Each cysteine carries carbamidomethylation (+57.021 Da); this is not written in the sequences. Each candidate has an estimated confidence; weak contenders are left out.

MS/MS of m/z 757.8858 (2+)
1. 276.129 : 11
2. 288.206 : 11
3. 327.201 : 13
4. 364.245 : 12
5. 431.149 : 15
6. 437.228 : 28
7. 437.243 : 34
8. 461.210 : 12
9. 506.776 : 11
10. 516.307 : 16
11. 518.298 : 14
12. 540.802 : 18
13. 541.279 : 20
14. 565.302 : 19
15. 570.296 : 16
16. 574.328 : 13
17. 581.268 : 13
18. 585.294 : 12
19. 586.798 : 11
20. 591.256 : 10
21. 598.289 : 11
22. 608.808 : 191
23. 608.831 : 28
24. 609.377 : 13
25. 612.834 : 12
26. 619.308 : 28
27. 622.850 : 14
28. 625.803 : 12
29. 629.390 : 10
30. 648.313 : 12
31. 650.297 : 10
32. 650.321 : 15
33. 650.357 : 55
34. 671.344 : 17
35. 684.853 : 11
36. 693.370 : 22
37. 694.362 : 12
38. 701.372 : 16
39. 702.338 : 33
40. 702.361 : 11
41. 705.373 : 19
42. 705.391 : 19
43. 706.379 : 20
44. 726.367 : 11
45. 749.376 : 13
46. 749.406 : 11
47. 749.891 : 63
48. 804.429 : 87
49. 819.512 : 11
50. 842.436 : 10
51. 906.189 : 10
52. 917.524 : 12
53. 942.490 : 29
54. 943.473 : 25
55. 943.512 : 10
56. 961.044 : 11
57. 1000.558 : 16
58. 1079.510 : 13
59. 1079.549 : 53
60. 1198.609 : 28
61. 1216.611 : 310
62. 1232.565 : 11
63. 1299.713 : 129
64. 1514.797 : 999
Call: SQGPDLLGKTVEDR
How sure: high, 90%
Alternative assignments: nothing close
Modifications: none
Calculated monoisotopic mass: 1513.7736 Da
Precursor error: -10.9 ppm
Backbone bonds with an ion: 4 of 13
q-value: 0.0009
Organism: Arabidopsis thaliana
Precursor neutral mass: 1513.757 Da
Residues the ladder does not order: S1-Q2, G3-L6, G8-K9, T10-R14
Annotated peaks: a(6) = 570.296 | b(6)-NH3 = 581.268 | b(6) = 598.289 | y(11)-H2O(2+) = 612.834 | y(5) = 619.308 | y(12)(2+) = 650.357 | b(7)-H2O = 693.370 | y(13)-H2O(2+) = 705.373 | precursor-NH3(2+) = 749.376 | y(7) = 804.429 | y(8) = 917.524 | y(12) = 1299.713 | precursor = 1514.797

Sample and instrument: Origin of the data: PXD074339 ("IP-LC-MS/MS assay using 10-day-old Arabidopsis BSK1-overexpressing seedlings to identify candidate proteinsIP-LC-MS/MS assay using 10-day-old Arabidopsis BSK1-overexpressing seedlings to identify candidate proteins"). Origin (species): Arabidopsis thaliana. The study seeks proteins that interact with the kinase BSK1 in Arabidopsis. Conditions of this sample: material: seedlings; time: 10 days; extract: anti-GFP immunoprecipitation. Digestion was done with trypsin. The instrument was timsTOF Pro, and the fragmentation method was CID.